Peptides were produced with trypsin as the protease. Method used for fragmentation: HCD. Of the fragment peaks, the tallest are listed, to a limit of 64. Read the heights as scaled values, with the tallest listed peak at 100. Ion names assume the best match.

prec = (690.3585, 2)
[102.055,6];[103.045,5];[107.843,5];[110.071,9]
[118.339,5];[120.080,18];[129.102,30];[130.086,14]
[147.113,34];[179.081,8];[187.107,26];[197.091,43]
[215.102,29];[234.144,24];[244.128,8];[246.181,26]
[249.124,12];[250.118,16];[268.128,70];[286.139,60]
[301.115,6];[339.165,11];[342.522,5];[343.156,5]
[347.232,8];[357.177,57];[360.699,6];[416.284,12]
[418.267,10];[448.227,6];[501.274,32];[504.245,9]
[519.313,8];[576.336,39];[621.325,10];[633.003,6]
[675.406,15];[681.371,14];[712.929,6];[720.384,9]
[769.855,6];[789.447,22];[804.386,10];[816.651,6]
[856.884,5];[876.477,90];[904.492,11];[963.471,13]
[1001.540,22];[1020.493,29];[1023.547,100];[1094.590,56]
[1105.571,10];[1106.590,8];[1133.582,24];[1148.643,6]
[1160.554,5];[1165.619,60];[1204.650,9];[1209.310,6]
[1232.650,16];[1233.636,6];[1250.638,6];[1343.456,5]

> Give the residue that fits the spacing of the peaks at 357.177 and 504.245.
For a gap of 147.068, the match is phenylalanine (F), with residue mass 147.068.

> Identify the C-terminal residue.
That is lysine (K).

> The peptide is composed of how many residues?
It has 14 residues.

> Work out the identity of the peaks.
[(147.11, "y1"), (234.14, "y2"), (347.23, "y3"), (418.27, "y4"), (519.31, "y5"), (576.34, "y6"), (675.41, "y7"), (789.45, "y8"), (876.48, "y9"), (1023.55, "y10"), (1094.59, "y11"), (1165.62, "y12"), (215.10, "b2"), (286.14, "b3"), (357.18, "b4"), (504.25, "b5"), (804.39, "b8"), (129.10, "y1-H2O"), (130.09, "y1-NH3"), (197.09, "b2-H2O"), (268.13, "b3-H2O"), (339.17, "b4-H2O"), (187.11, "a2"), (244.13, "internal TAA"), (120.08, "F immonium")]

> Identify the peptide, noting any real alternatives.
(+42.01)-ATAAFSNVGTAISK (high, 99%)

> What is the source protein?
Tumor protein D53 (TPD52L1, Q16890), residues 110 to 123.

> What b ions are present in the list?
b2, b3, b4, b5 and b8.

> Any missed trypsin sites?
Zero missed sites.